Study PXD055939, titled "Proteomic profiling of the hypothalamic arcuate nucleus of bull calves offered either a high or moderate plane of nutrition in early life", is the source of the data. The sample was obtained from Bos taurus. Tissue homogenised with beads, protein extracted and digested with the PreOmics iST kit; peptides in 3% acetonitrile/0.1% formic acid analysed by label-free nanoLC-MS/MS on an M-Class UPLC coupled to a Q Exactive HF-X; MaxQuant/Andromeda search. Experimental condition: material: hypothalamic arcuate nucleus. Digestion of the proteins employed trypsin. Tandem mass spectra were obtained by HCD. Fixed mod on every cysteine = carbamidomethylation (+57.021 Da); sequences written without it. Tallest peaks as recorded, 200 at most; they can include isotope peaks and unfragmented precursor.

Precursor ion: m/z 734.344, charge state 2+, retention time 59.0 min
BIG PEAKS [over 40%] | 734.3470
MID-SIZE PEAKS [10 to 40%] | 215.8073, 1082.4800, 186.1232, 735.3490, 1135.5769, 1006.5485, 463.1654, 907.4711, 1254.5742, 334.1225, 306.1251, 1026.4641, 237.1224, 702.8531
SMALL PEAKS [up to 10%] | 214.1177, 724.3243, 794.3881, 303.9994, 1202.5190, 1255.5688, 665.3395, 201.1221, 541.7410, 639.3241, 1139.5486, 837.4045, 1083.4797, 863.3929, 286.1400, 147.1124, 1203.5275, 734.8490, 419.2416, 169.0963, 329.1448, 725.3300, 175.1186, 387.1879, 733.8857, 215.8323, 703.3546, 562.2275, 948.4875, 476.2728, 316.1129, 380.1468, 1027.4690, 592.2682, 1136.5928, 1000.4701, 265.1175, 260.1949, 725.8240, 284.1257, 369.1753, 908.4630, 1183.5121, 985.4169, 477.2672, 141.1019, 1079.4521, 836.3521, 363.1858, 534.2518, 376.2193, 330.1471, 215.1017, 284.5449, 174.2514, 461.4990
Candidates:
1. NVDLYEEELTDK - very strong
PTMs: none
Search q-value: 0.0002
Protein: Torsin-3A (TOR3A, F6R1P1)
Taxon: Bos taurus
Measured neutral mass: 1466.673 Da
Annotation: y_1 (147.1124); y_3 (363.1858); y_4 (476.2728); y_8 (1026.4641); y_9 (1139.5486); y_10 (1254.5742); b_2 (214.1177); b_3 (329.1448); b_7 (863.3929); a_2 (186.1232); precursor++ (734.3470); precursor++ isotope (734.8490); y_8 isotope (1027.4690); y_10 isotope (1255.5688)
Further peaks fit a co-eluting peptide: M(+15.99)WEVLESTTQTK (2+, m/z 734.85): b_2 (334.1225); y_3 (376.2193); b_3 (463.1654); y_4 (477.2672); y_7 (794.3881); y_8 (907.4711); y_9 (1006.5485); y_10 (1135.5769)